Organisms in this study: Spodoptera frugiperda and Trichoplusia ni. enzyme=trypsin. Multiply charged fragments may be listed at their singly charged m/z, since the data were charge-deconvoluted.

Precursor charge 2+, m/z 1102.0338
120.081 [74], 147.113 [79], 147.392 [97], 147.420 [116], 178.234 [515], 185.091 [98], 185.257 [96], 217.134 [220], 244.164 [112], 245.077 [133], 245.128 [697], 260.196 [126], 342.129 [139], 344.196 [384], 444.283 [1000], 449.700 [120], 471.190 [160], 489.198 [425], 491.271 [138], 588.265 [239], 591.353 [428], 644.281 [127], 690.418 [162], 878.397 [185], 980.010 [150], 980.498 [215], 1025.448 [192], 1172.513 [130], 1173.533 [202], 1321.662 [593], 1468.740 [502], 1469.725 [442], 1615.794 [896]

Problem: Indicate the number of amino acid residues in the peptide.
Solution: Residue count: 19.

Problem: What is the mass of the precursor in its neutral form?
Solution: Using (m/z − 1.00728) × 2, the mass is 2202.053 Da.

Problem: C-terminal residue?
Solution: Residue: lysine (K).

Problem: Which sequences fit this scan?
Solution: EDPFVFFSGDKEDVFPSIK
Confidence: very strong

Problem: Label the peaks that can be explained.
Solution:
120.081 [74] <F immonium>, 147.113 [79] <y1>, 147.392 [97] <n/a>, 147.420 [116] <n/a>, 178.234 [515] <n/a>, 185.091 [98] <internal PS>, 185.257 [96] <n/a>, 217.134 [220] <internal PF-CO>, 244.164 [112] <n/a>, 245.077 [133] <b2>, 245.128 [697] <internal PF>, 260.196 [126] <y2>, 342.129 [139] <b3>, 344.196 [384] <internal PFV>, 444.283 [1000] <y4>, 449.700 [120] <n/a>, 471.190 [160] <b4-H2O>, 489.198 [425] <b4>, 491.271 [138] <n/a>, 588.265 [239] <b5>, 591.353 [428] <y5>, 644.281 [127] <n/a>, 690.418 [162] <y6>, 878.397 [185] <n/a>, 980.010 [150] <n/a>, 980.498 [215] <n/a>, 1025.448 [192] <n/a>, 1172.513 [130] <n/a>, 1173.533 [202] <n/a>, 1321.662 [593] <y12>, 1468.740 [502] <y13>, 1469.725 [442] <n/a>, 1615.794 [896] <y14>